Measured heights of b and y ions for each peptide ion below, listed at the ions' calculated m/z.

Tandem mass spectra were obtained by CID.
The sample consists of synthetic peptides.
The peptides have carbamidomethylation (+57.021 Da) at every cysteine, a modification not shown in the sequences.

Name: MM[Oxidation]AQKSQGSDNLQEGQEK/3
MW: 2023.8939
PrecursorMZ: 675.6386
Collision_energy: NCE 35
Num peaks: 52
202.6106 1 y3++
231.1214 1 y4++
276.1554 5 y2
279.0832 16 b2
303.6405 1 b5++
347.1566 1 b6++
350.1203 13 b3
359.6719 3 y6++
404.2140 2 y3
411.1859 5 b7++
416.2140 5 y7++
439.6966 2 b8++
461.2354 36 y4
473.2354 4 y8++
478.1789 11 b4
483.2126 5 b9++
530.7489 3 y9++
540.7261 21 b10++
574.2650 6 y10++
590.2780 61 y5
597.7476 31 b11++
602.7756 8 y11++
606.2738 5 b5
666.8049 14 y12++
693.3058 7 b6
710.3210 15 y13++
718.3188 100 b13++
718.3366 100 y6
774.3685 35 y14++
782.8401 24 b14++
811.3509 6 b15++
821.3644 15 b7
831.4207 27 y7
838.3977 35 y15++
875.3802 36 b16++
878.3859 4 b8
939.9015 18 b17++
945.4636 21 y8
947.4340 19 y17++
965.4179 4 b9
1060.4906 9 y9
1080.4448 5 b10
1147.5226 4 y10
1194.4878 2 b11
1204.5441 8 y11
1307.5719 3 b12
1332.6027 1 y12
1419.6346 1 y13
1435.6304 1 b13
1547.7296 1 y14
1564.6730 1 b14
1621.6945 1 b15

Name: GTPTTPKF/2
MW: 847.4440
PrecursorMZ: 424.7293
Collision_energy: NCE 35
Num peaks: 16
159.0764 3 b2
166.0863 1 y1
256.1292 1 b3
294.1812 1 y2
297.1683 1 y5++
342.1898 1 b7++
345.6947 100 y6++
357.1768 1 b4
391.2340 1 y3
396.2185 1 y7++
458.2245 1 b5
492.2816 1 y4
555.2773 1 b6
593.3293 1 y5
683.3723 1 b7
690.3821 10 y6

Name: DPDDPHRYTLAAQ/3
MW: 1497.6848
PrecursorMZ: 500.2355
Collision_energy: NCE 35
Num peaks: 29
147.0764 5 y1
213.0870 2 b2
218.1135 5 y2
289.1506 1 y3
328.1139 4 b3
402.2347 1 y4
411.7271 1 y7++
417.1805 1 b7++
443.1409 67 b4
503.2824 1 y5
528.7829 100 y9++
540.1936 1 b5
549.2360 4 b9++
586.2964 1 y10++
605.7780 14 b10++
641.2966 46 b11++
643.8098 6 y11++
666.3457 1 y6
676.8151 80 b12++
677.2526 73 b6
692.3362 1 y12++
822.4468 1 y7
833.3536 1 b7
959.5057 1 y8
996.4170 1 b8
1056.5585 1 y9
1097.4647 1 b9
1210.5487 1 b10
1281.5858 1 b11

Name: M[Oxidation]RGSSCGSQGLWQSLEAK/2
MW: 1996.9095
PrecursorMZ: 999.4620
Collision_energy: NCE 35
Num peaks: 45
304.1438 1 b2
347.1925 1 y3
361.1653 1 b3
448.1973 1 b4
460.2766 1 y4
484.1896 1 b9++
516.2797 1 y9++
535.2293 1 b5
547.3086 1 y5
569.2424 1 b11++
580.3090 1 y10++
623.8250 1 y11++
652.3357 1 y12++
662.2820 1 b12++
675.3672 1 y6
695.2599 1 b6
726.3113 1 b13++
732.3510 1 y13++
752.2814 1 b7
769.8274 1 b14++
826.3694 1 b15++
839.3135 2 b8
847.8938 1 y16++
861.4465 4 y7
890.8907 3 b16++
925.9443 2 y17++
926.4092 4 b17++
967.3720 100 b9
974.5306 2 y8
1024.3934 1 b10
1031.5520 1 y9
1137.4775 5 b11
1159.6106 1 y10
1246.6426 1 y11
1303.6641 2 y12
1323.5569 4 b12
1451.6155 4 b13
1463.6947 1 y13
1538.6475 1 b14
1550.7268 1 y14
1637.7588 1 y15
1651.7316 2 b15
1694.7803 1 y16
1780.7742 3 b16
1851.8113 1 b17

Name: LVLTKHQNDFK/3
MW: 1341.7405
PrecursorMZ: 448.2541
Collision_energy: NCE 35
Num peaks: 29
147.1128 1 y1
205.1077 1 y3++
213.1598 7 b2
262.1292 1 y4++
278.1969 1 b5++
294.1812 13 y2
326.1585 1 y5++
326.2438 1 b3
346.7263 1 b6++
394.6879 1 y6++
409.2082 1 y3
410.7556 1 b7++
427.2915 1 b4
458.7354 1 y7++
467.7771 1 b8++
509.2592 4 y8++
523.2511 1 y4
525.2905 38 b9++
555.3865 1 b5
565.8013 100 y9++
598.8248 1 b10++
615.3355 5 y10++
651.3097 1 y5
692.4454 1 b6
788.3686 2 y6
820.5040 1 b7
916.4636 1 y7
934.5469 1 b8
1017.5112 1 y8

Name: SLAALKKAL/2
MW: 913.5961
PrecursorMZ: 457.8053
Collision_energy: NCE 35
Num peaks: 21
132.1019 2 y1
201.1234 25 b2
203.1390 6 y2
230.1681 1 y4++
272.1605 18 b3
286.7101 4 y5++
292.6920 1 b6++
322.2287 8 y6++
331.2340 12 y3
343.1976 10 b4
356.7394 2 b7++
357.7473 100 y7++
392.2580 35 b8++
414.2893 14 y8++
572.4130 25 y5
584.3766 4 b6
643.4501 27 y6
712.4716 10 b7
714.4872 53 y7
783.5087 11 b8
827.5713 1 y8

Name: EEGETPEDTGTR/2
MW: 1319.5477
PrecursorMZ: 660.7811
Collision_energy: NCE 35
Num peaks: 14
259.0925 6 b2
316.1139 1 b3
434.2358 3 y4
438.7065 2 y8++
445.1565 1 b4
531.7385 3 y10++
546.2042 5 b5
596.2598 4 y11++
643.2570 100 b6
772.2996 1 b7
775.3581 23 y7
876.4058 7 y8
887.3265 3 b8
1146.4434 1 b11

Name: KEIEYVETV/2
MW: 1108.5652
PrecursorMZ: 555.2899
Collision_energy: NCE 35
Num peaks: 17
219.1339 36 y2
258.1448 1 b2
332.1711 1 b5++
348.1765 36 y3
371.2289 15 b3
446.2266 4 b7++
447.2449 27 y4
496.7504 100 b8++
500.2715 26 b4
610.3083 21 y5
663.3348 50 b5
739.3509 11 y6
762.4033 99 b6
852.4349 3 y7
891.4458 85 b7
981.4775 1 y8
992.4935 49 b8

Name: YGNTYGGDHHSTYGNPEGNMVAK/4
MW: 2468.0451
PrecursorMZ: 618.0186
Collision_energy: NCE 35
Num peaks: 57
218.1499 1 y2
221.0921 1 b2
224.6330 1 y4++
310.1653 1 y6++
317.2183 1 y3
335.1350 1 b3
368.1494 1 b10+++
397.1601 1 b11+++
423.2129 45 y8++
436.1827 1 b4
448.2588 1 y4
480.2344 1 y9++
483.1910 1 b9++
485.1971 1 b13+++
504.2043 1 b14+++
508.7451 1 y10++
542.2186 14 b15+++
547.9194 1 y15+++
551.7205 1 b10++
562.3018 2 y5
590.2768 1 y11++
595.2365 1 b11++
599.2460 1 b5
605.2689 1 y17+++
617.5837 1 b17+++
619.3232 1 y6
640.8006 1 y12++
656.2675 1 b6
674.6052 1 b19+++
678.6305 1 y19+++
684.3167 1 y13++
712.3131 1 y20+++
718.2853 2 b20+++
727.2920 2 b13++
748.3658 2 y7
750.3274 1 y21+++
752.8461 1 y14++
755.8027 3 b14++
769.3345 1 y22+++
812.8242 100 b15++
821.3755 1 y15++
828.3159 1 b8
845.4186 3 y8
861.3506 1 b16++
878.8890 1 y16++
907.3997 1 y17++
925.8719 1 b17++
935.9105 1 y18++
959.4615 1 y9
965.3748 1 b9
1011.4041 1 b19++
1016.4830 1 y10
1067.9659 1 y20++
1102.4337 1 b10
1161.9771 1 b22++
1189.4657 1 b11
1290.5134 1 b12

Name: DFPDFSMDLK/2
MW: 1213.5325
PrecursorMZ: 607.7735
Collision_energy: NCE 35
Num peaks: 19
260.1969 2 y2
263.1026 9 b2
360.1554 1 b3
375.2238 1 y3
428.1995 1 y7++
475.1823 1 b4
476.7259 100 y8++
506.2643 1 y4
550.2601 1 y9++
593.2963 3 y5
622.2507 1 b5
709.2828 1 b6
740.3647 1 y6
840.3232 1 b7
855.3917 3 y7
952.4445 46 y8
955.3502 1 b8
1068.4343 1 b9
1099.5128 1 y9

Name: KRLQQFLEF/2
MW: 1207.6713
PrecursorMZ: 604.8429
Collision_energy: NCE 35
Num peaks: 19
285.2033 2 b2
295.1288 4 y2
327.7059 1 b5++
398.2874 2 b3
401.2401 2 b6++
408.2129 2 y3
457.7822 16 b7++
522.3035 100 b8++
526.3460 8 b4
540.7955 1 y8++
555.2813 4 y4
654.4045 10 b5
683.3399 2 y5
801.4730 13 b6
811.3985 1 y6
914.5571 28 b7
924.4825 1 y7
1043.5996 4 b8
1080.5836 2 y8